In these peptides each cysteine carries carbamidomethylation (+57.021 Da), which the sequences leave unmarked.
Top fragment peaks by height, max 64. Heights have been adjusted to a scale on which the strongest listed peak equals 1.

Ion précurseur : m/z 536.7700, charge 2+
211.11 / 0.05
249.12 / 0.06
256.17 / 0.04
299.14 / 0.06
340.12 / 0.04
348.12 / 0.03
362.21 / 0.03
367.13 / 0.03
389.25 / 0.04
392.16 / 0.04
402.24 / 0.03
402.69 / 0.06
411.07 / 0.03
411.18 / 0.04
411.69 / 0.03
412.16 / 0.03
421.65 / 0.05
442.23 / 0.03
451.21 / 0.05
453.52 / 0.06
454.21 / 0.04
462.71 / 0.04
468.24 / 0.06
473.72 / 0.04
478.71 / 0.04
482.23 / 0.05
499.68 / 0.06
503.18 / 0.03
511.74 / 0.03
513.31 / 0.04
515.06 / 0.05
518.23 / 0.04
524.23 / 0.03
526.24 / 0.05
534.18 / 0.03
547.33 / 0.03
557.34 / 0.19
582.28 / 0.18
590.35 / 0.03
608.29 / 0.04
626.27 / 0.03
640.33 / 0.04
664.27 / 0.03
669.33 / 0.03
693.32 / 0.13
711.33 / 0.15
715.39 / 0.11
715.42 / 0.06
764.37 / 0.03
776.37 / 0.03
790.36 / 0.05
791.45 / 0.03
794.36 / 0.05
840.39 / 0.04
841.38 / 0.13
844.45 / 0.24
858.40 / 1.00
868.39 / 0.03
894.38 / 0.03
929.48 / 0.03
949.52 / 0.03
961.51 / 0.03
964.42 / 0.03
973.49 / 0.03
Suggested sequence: TIFENGTYK - 99%
Backbone bonds with an ion: 4 of 8
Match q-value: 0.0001
Protein match: Thioredoxin-like (SAMN05444388_1257, A0A1M5W811)
Position in protein: 55-63
Protein's organism: Flavobacterium johnsoniae
Observed mass: 1071.525 Da
Peak identities: 362.21 = b3, 451.21 = y4-NH3, 468.24 = y4, 582.28 = y5, 693.32 = y6-H2O, 711.33 = y6, 840.39 = y7-H2O, 841.38 = y7-NH3, 858.40 = y7

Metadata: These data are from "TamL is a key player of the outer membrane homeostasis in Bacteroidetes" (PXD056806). Organism(s): Flavobacterium johnsoniae. Enzyme: trypsin. Analysis was carried out on timsTOF Pro.